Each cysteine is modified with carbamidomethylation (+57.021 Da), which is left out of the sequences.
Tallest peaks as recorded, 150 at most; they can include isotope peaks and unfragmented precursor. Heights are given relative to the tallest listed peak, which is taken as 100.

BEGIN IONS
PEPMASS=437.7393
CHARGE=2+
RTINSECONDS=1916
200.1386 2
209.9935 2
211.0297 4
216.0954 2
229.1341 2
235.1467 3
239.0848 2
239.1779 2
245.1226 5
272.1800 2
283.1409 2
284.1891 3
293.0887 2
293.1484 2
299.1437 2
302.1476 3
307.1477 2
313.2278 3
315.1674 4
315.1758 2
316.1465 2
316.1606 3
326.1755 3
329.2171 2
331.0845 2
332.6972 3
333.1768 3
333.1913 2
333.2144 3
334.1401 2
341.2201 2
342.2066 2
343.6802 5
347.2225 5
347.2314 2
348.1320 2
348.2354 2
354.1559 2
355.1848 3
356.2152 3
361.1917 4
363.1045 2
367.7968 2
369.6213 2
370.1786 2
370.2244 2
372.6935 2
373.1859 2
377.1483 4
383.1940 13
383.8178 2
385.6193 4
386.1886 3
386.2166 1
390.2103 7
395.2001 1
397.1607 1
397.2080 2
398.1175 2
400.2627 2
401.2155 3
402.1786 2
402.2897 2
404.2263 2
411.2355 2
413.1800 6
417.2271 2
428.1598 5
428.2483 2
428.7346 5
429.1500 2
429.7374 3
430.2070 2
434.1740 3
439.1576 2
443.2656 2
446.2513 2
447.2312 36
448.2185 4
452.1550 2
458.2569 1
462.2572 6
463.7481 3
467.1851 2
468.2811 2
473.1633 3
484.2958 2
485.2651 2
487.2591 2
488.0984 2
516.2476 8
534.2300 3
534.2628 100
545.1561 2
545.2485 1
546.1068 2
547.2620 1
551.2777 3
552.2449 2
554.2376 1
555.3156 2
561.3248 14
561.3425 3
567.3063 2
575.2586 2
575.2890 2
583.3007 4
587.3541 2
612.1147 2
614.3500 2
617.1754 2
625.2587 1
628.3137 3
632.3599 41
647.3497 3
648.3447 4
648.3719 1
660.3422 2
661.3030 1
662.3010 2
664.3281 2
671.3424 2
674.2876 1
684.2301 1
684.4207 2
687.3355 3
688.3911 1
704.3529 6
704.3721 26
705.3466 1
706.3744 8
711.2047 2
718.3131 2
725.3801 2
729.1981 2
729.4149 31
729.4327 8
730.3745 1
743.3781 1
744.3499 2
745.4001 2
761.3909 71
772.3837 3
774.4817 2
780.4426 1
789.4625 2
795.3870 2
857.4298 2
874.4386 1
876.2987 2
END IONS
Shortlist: {"LGGLSGGASR": 0.99}
Modified residues: none | Elemental formula: C35H63N13O13 | Theoretical neutral mass: 873.4668 Da | Mass error: -3.2 ppm | Matched intensity: 42% | Bonds covered: 7 of 9 | Protein: HerA helicase-related ATPase (CCNA_00088, A0A0H3C2P9) | Measured neutral mass: 873.464 Da
Marked peaks: [(534.2628, "y(6)"), (761.3909, "y(9)"), (447.2312, "y(5)"), (704.3721, "y(8)"), (516.2476, "y(6)-H2O"), (390.2103, "y(4)"), (428.7346, "parent-H2O²⁺"), (245.1226, "y(2)-NH3"), (343.6802, "y(8)-H2O²⁺"), (315.1674, "GGLS internal"), (687.3355, "y(8)-NH3"), (647.3497, "y(7)"), (316.1606, "y(3)-NH3"), (200.1386, "a(3)"), (430.2070, "y(5)-NH3"), (315.1758, "y(3)-H2O"), (428.2483, "b(5)"), (341.2201, "b(4)"), (333.1913, "y(3)"), (373.1859, "y(4)-NH3"), (743.3781, "y(9)-H2O")]

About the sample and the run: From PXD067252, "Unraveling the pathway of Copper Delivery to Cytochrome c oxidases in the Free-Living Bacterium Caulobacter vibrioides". Source organism: Caulobacter vibrioides NA1000. Conditions of this sample: strain: NA1000; material: whole cells. Enzyme used for proteolysis: trypsin. MS instrument: timsTOF Pro.